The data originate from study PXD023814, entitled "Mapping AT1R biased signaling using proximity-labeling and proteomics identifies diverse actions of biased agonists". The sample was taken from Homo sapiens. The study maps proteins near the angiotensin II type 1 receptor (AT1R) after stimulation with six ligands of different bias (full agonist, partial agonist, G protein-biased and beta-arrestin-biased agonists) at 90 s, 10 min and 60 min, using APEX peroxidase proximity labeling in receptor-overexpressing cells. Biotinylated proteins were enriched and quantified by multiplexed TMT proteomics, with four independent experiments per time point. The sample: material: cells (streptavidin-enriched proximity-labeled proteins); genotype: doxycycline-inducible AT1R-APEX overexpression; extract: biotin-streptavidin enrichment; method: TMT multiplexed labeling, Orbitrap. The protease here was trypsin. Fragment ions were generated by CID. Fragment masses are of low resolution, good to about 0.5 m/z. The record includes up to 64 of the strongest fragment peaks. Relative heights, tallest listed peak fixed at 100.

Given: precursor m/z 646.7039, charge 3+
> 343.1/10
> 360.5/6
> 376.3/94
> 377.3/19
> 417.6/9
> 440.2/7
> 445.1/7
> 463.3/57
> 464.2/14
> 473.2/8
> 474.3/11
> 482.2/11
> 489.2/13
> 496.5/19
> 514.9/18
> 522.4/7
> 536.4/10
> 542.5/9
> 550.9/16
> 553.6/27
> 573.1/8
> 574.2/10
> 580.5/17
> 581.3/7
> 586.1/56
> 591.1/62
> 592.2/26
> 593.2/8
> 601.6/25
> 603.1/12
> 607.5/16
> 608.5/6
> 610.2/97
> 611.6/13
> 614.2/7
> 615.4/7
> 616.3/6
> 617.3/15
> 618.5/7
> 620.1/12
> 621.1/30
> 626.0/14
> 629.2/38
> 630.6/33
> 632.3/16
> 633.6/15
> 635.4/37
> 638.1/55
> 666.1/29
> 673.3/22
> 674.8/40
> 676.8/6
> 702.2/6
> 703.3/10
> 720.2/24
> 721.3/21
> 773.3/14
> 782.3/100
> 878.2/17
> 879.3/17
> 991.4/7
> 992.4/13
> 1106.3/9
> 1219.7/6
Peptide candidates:
1. [+229.1629]-TFLSAELNLEQSK[+229.1629]	firm
PTMs: a TMT 6/10/11-plex tag on the N-terminus and a TMT 6/10/11-plex tag on K13 | Precursor error: +1.2 ppm | Share of listed intensity explained: 47% | Measured neutral mass: 1937.090 Da | Residues whose order the peaks leave open: T1-S4, A5-E6, E10-Q11
Explained peaks: y1 (376.3), y2 (463.3), y4 (720.2), y4²⁺ (360.5), y6²⁺ (474.3), y9²⁺ (630.6), b6 (878.2), b7 (991.4), b7²⁺ (496.5), b8²⁺ (553.6), b9²⁺ (610.2), b12²⁺ (782.3), y2-H2O (445.1), y4-H2O (702.2), y3-NH3 or b3-NH3 (574.2), y3 or b3 (591.1), y10²⁺ or b10²⁺ (674.8), y1+i (377.3), y2+i (464.2)